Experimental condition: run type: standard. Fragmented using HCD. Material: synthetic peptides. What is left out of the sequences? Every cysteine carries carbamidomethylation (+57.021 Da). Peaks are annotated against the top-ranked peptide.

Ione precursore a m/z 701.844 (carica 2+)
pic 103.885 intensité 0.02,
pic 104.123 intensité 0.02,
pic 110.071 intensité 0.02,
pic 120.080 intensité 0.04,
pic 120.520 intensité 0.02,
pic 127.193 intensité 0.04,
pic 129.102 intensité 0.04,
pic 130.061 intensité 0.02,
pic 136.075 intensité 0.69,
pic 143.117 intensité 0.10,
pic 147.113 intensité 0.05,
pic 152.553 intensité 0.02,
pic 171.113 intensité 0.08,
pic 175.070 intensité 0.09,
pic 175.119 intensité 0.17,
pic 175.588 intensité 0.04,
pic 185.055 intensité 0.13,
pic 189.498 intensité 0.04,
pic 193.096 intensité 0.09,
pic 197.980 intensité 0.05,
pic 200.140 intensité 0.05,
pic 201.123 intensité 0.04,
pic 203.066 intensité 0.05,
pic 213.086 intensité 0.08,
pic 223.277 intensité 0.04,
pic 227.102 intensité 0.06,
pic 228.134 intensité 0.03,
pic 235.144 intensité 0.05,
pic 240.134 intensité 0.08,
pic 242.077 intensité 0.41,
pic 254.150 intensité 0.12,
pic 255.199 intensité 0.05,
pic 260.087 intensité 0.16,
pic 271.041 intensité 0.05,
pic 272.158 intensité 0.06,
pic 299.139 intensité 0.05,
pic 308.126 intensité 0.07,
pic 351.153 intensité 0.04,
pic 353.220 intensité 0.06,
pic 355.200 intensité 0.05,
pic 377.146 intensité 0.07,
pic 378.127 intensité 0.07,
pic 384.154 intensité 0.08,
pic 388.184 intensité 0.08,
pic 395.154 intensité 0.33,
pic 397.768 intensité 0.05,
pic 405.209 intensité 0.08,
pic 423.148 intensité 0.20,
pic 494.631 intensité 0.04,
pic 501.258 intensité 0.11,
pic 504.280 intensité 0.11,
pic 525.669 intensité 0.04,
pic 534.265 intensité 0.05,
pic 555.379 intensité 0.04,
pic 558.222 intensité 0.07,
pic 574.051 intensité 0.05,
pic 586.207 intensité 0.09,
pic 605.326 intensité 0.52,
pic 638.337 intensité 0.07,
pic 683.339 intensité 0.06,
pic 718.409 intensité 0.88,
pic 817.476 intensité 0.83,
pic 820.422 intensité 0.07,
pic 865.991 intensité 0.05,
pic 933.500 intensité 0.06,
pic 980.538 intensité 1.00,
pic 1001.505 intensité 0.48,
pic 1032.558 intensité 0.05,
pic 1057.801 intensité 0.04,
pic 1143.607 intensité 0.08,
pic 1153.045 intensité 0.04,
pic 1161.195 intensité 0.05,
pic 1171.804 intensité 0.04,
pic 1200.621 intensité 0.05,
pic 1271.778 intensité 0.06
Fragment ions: 175.119 y1 +R; 405.209 y3 +TE; 504.280 y4 +V; 605.326 y5 +T; 718.409 y6 +I; 817.476 y7 +V; 980.538 y8 +Y; 1143.607 y9 +Y; 1200.621 y10 +G; 203.066 b2 +DS; 260.087 b3 +G; 423.148 b4 +Y; 388.184 y3-NH3; 185.055 b2-H2O; 242.077 b3-H2O; 175.070 a2; 395.154 a4; 201.123 internal TV; 308.126 internal SGY; 384.154 internal GYY; 136.075 immonium Y
Interpretation: DSGYYVITVTER 0.99
Modifications: none
Explained intensity: 65%
Backbone bonds with an ion: 9 of 11
Precursor neutral mass: 1401.673 Da